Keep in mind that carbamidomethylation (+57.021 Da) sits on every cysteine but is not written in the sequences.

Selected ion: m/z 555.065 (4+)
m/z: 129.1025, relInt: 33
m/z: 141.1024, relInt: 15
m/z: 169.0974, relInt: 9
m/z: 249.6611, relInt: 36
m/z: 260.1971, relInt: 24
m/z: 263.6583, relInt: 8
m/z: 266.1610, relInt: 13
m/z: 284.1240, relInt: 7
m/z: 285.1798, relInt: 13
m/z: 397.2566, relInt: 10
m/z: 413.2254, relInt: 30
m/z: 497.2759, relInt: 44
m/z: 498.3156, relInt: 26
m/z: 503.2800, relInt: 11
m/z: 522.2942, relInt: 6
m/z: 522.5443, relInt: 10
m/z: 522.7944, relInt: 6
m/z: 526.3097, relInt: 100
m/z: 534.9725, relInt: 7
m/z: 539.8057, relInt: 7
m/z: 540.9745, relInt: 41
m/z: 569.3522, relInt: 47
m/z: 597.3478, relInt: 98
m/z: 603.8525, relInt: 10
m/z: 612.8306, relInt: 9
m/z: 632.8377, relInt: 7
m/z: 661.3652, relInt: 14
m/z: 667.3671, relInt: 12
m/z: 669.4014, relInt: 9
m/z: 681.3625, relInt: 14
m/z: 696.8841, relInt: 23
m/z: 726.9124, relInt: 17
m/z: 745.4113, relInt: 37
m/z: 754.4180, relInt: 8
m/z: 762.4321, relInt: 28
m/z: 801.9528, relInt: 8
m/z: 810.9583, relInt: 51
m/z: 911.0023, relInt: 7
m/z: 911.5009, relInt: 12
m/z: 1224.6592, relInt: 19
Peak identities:
y2 +KL: 260.1971
y3 +H: 397.2566
y11(2+): 669.4014
y12(2+) +D: 726.9124
y13(2+) +A: 762.4321
y14(2+) +P: 810.9583
y14(3+): 540.9745
b5: 413.2254
b6 +L: 526.3097
b6(2+): 263.6583
b7 +A: 597.3478
b15(2+): 754.4180
b15(3+): 503.2800
b18(2+) +ALE: 911.0023
y14-18(2+): 801.9528
b15-18(2+): 745.4113
a6: 498.3156
a7: 569.3522
int AP-28: 141.1024
int AP: 169.0974
int HK: 266.1610
int PAD: 284.1240
b18(2+) iso1: 911.5009
Leading candidate: ARGAGLAPADKTRLEALEHKL, fairly high, 90%
Chemical formula: C96H165N31O29 | Intensity explained: 70% | Bond coverage: 9 of 20 | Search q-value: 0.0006 | Protein: Enhancer of mRNA-decapping protein 4 isoform X1 (LOC113501101, A0A7E5WB31) | Order taken from the database: A1-G5, K11-E15, A16-E18, K20-L21

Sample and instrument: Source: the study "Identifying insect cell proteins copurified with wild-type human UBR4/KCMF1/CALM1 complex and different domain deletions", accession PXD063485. Organism(s): Trichoplusia ni. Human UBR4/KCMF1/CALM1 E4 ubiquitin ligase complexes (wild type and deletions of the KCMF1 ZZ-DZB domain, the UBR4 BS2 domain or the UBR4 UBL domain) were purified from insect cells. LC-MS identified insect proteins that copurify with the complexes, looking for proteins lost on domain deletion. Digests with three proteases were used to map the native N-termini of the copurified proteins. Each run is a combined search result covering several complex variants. Recorded for this sample: strain: High Five cells; material: purified recombinant human UBR4/KCMF1/CALM1 complex with copurified insect proteins; extract: HisTrap affinity and size-exclusion purification. The sample was digested using Asp-N. Measured on Orbitrap Exploris 480 (HCD).